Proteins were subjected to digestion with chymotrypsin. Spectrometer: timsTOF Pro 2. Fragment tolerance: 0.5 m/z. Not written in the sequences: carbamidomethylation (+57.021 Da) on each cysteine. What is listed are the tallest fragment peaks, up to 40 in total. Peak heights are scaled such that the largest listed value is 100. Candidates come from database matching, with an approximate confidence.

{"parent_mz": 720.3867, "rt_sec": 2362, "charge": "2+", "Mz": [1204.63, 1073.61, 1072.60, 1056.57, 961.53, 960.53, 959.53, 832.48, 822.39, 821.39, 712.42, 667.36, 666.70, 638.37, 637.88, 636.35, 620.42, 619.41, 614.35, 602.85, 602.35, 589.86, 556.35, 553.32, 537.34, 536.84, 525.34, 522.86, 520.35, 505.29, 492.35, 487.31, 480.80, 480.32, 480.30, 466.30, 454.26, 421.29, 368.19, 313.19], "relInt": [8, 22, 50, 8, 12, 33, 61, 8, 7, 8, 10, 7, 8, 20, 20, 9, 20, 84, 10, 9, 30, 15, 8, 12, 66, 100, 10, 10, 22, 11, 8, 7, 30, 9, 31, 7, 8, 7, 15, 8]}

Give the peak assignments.
368.19 = y3, 421.29 = b4, 480.30 = b9 2+, 492.35 = a5, 520.35 = b5, 536.84 = b10 2+, 602.35 = b11 2+ or b6-NH3, 619.41 = b6, 620.42 = b6 M+1, 637.88 = b12 2+, 821.39 = y7, 959.53 = b9, 960.53 = b9 M+1, 1072.60 = b10, 1073.61 = b10 M+1

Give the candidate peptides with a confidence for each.
IAVHVVPDQLMAF
Confidence: 0.99

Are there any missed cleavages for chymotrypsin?
No cut occurred after L10, so the count is 1.

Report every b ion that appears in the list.
b4, b5, b6, b9, b10 and b12.